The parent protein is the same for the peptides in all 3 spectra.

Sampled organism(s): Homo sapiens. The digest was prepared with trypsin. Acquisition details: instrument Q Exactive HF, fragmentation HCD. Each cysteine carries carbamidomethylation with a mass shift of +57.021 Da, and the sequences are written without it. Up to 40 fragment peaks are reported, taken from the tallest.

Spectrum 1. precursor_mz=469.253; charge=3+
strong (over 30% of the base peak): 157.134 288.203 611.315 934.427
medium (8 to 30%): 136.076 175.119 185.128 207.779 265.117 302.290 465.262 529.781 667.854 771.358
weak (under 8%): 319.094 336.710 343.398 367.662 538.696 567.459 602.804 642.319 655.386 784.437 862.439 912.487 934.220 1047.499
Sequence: ALYEQEIRDLR, firm
Peak identities:
mz,ion
136.076,immonium Y
157.134,a2+
175.119,y1+
185.128,b2+
288.203,y2+
336.710,y5++
465.262,y7++
529.781,y8++
602.804,y9-NH3++
611.315,y9++
655.386,y5-NH3+
667.854,y10++
784.437,y6-NH3+
912.487,y7-NH3+

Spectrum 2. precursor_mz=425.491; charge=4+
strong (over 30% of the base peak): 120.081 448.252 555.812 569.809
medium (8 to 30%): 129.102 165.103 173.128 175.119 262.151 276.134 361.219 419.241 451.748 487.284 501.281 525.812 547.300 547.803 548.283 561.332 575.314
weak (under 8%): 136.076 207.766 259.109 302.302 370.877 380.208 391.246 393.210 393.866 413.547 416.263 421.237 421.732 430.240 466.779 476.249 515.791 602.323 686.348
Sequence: RYVETPRVHISSVR, firm
Peak identities:
mz,ion
136.076,immonium Y
175.119,y1+
361.219,y3+
380.208,b9+++
391.246,a3+
419.241,b3+
421.237,precursor-NH3++++
430.240,y4-H2O+
448.252,y4+
451.748,b7++
501.281,b8++
525.812,y9++
548.283,b4+
561.332,y5+
569.809,b9++

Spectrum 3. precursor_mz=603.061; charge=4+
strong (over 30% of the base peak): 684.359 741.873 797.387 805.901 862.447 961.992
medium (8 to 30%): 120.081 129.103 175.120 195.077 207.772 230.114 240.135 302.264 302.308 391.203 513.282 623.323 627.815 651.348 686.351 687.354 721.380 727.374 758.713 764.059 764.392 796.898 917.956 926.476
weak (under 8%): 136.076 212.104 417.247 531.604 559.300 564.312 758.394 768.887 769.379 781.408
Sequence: TQEKAQLQDLNDRFASFIER, firm
Peak identities:
mz,ion
120.081,immonium F
175.120,y1+
212.104,b2-H2O+
230.114,b2+
417.247,y3+
513.282,y8++
564.312,y4+
627.815,y10++
651.348,y5+
684.359,y11++
686.351,b6+
727.374,y18+++
741.873,y12++
796.898,y13-H2O++
797.387,y13-NH3++
805.901,y13++
862.447,y14++
917.956,y15-NH3++
926.476,y15++
961.992,y16++

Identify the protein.
Neurofilament light polypeptide (NEFL, P07196).

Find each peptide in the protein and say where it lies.
RYVETPRVHISSVR (17-30), TQEKAQLQDLNDRFASFIER (88-107), ALYEQEIRDLR (137-147).

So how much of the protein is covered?
Sequence coverage: 45/543 residues, 8%.